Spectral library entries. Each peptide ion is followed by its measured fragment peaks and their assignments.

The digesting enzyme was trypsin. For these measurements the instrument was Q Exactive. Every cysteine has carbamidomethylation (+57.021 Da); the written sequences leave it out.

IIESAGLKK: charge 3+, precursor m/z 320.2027
101.11 (4) immonium K;
102.06 (17) immonium E;
110.07 (5);
116.07 (4);
120.08 (6);
126.06 (12);
129.10 (100) y1-H2O;
130.09 (20) y1-NH3;
131.08 (5);
132.10 (4);
136.08 (7);
141.10 (30);
143.08 (5);
143.12 (23);
147.11 (27) y1;
159.08 (11);
161.09 (19);
169.10 (11);
171.08 (15);
175.12 (9);
189.09 (30);
197.13 (4);
199.07 (11);
199.18 (38) a2;
215.14 (37);
216.10 (12) internal SAG;
219.13 (13);
224.10 (5);
227.18 (6) b2;
242.19 (9);
243.13 (13);
255.14 (17);
257.20 (6) y2-H2O;
258.15 (6);
258.68 (7) y5²⁺;
261.12 (4);
261.15 (4);
270.11 (7);
272.17 (6);
275.16 (10);
275.21 (28) y2;
275.92 (6);
293.93 (5);
301.19 (7);
303.13 (7);
303.68 (4);
327.13 (12);
329.18 (8) internal SAGL;
345.14 (4) internal ESAG;
357.71 (25) y7-H2O²⁺;
388.29 (4) y3;
423.26 (4) y8²⁺;
430.23 (5);
445.31 (22) y4;
458.22 (4);
471.29 (4);
472.29 (45);
516.35 (17) y5;
525.31 (4);
543.33 (69);
586.32 (6);
603.38 (48) y6;
714.42 (10) y7-H2O;
732.43 (27) y7
Match probability: 99%

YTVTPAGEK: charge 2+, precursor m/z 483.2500
101.07 (5) internal AG-CO;
102.05 (6) immonium E;
110.07 (6);
112.09 (3);
119.05 (6);
120.08 (10);
129.07 (3) internal AG;
129.10 (16) y1-H2O;
130.09 (6) y1-NH3;
136.08 (100) immonium Y;
141.10 (3) internal PA-CO;
143.12 (4);
147.11 (9) y1;
156.08 (4);
158.09 (5);
166.09 (3);
169.10 (6) internal PA;
171.11 (3);
173.13 (10) internal TV-CO;
175.12 (26);
176.02 (3);
178.05 (5);
183.11 (3) internal TV-H2O;
187.07 (3) internal GE;
190.00 (6);
192.10 (42);
201.12 (9) internal TV;
202.09 (6);
214.15 (3);
221.13 (4);
226.12 (3) internal PAG;
227.17 (4);
230.08 (3);
237.12 (42) a2;
247.11 (16) b2-H2O;
255.14 (6);
257.16 (11);
258.14 (4) y2-H2O;
265.12 (18) b2;
272.17 (3);
279.10 (3);
283.13 (3);
298.14 (2);
303.68 (3);
315.16 (3) y3-H2O;
327.16 (5) internal TPAG;
333.18 (15) y3;
346.17 (5) b3-H2O;
355.16 (14) internal PAGE;
373.17 (4);
404.21 (7) y4;
462.22 (4);
501.27 (69) y5;
501.35 (3);
558.28 (5);
584.30 (5) y6-H2O;
602.32 (30) y6;
609.28 (4);
683.37 (4) y7-H2O;
701.38 (33) y7;
710.33 (4);
802.43 (19) y8;
812.40 (4);
896.38 (4)
Match probability: 99%

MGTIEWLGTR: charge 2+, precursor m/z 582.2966
101.07 (8);
102.06 (8) immonium E;
104.05 (31) immonium M;
110.07 (9);
120.08 (56);
129.10 (17);
130.07 (6);
130.09 (9);
131.08 (10);
136.08 (21);
143.12 (9);
147.11 (14);
159.08 (28);
159.09 (10) immonium W;
169.13 (11);
171.11 (8);
173.13 (7);
175.12 (33) y1;
177.10 (7);
178.05 (18);
185.17 (10);
187.11 (9);
187.14 (24);
189.07 (19) b2;
197.13 (11);
199.18 (21);
201.12 (12);
210.02 (9);
213.12 (13);
213.16 (7);
215.14 (17);
226.15 (7);
231.12 (14);
243.13 (9);
253.12 (6);
254.15 (9);
258.14 (32);
262.12 (8) a3;
263.14 (66);
272.10 (18) b3-H2O;
290.12 (28) b3;
294.18 (6);
333.19 (27) y3;
345.22 (11);
347.73 (19);
356.22 (7);
357.19 (14) internal WLG;
389.18 (15);
446.27 (25) y4;
489.25 (7);
597.41 (13);
632.35 (59) y5;
677.44 (6);
694.46 (100);
702.38 (18);
744.39 (7);
761.39 (88) y6;
795.51 (46);
801.45 (8);
874.48 (25) y7;
902.50 (6);
908.59 (34);
975.53 (11) y8;
1032.54 (32) y9
Match probability: 99%